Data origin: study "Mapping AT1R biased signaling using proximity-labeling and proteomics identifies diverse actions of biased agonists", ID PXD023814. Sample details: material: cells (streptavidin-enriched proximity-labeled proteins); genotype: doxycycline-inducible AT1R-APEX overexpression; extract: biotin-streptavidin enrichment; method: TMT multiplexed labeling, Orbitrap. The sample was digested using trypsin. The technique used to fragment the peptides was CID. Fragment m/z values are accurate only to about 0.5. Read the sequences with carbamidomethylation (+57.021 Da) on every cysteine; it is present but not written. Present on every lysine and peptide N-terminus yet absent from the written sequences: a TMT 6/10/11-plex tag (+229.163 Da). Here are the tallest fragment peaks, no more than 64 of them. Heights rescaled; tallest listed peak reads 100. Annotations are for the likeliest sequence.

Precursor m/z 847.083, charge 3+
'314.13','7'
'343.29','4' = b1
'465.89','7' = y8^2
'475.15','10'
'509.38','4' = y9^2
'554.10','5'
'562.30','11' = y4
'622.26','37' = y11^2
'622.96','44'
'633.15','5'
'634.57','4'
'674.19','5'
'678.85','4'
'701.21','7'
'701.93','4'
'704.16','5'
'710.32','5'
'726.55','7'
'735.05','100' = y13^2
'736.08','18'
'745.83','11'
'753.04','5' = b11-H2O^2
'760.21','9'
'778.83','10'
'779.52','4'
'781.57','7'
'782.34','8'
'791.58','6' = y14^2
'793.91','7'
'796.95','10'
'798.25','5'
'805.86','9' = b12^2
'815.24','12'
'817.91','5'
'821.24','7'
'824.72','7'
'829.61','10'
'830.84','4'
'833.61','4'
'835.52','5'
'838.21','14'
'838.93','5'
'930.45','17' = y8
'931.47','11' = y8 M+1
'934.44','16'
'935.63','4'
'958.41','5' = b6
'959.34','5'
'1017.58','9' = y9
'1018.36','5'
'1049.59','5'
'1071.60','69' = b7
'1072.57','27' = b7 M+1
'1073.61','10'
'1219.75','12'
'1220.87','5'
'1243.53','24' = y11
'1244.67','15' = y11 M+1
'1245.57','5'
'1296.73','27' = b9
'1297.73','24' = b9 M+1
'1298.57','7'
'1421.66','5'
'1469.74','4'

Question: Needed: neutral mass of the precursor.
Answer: Mass (neutral) 2538.227 Da, computed as (m/z − 1.00728) × 3.

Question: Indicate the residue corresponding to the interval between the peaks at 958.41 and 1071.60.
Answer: Observed 113.19, residue mass 113.08, matched to leucine or isoleucine (L/I).

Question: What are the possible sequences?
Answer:
- LPNCEDLPQPESPEAANCIR: very strong

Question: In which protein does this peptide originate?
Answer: Inactive tyrosine-protein kinase transmembrane receptor ROR1 (ROR1, Q01973), residues 279 to 298.